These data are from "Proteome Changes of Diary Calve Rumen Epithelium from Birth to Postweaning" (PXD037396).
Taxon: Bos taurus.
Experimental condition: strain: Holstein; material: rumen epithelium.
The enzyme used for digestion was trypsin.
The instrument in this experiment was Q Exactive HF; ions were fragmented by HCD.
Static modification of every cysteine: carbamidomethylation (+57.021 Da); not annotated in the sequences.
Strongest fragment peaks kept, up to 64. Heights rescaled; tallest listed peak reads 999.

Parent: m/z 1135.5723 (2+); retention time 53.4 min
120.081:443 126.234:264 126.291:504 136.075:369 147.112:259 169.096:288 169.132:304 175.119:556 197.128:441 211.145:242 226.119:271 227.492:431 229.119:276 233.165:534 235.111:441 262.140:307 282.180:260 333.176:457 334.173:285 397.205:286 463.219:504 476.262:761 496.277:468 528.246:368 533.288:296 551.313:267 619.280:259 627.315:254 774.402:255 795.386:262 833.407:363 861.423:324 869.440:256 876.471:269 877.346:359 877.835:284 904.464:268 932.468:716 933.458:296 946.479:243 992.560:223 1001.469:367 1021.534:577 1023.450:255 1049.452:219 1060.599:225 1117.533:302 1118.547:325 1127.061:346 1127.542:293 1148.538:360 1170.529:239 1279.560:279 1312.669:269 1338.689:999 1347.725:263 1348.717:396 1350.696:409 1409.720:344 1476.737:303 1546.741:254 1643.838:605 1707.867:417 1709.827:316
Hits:
#1 VPLADMPHAPIGLYFDTVADK [firm]
Modifications: none; Elemental formula: C105H160N24O30S; Theoretical neutral mass: 2269.1453 Da; Precursor mass error: -6.7 ppm; Matched intensity: 41%; Backbone bonds with an ion: 10 of 20; Protein: Dual specificity protein phosphatase 14 (DUSP14, Q17QM8); Stretches of unproven order: V1-P2, L3-D5, P7-H8, P10-Y14, F15-D16, T17-V18
Fragment annotation:
mz,ion
147.112,y1 +K
262.140,y2 +D
333.176,y3 +A
533.288,y5 +TV
795.386,y7 +FD
1338.689,y12
1409.720,y13 +A
1643.838,y15 +PH
197.128,b2 +VP
496.277,b5 +LAD
627.315,b6 +M
861.423,b8 +PH
932.468,b9 +A
869.440,b16^2
169.132,a2
904.464,a9
1127.061,prec-17^2
282.180,int(PLA)
334.173,int(GLY)
397.205,int(PLAD)
463.219,int(FDTV)
528.246,int(PLADM)
120.081,F immonium
136.075,Y immonium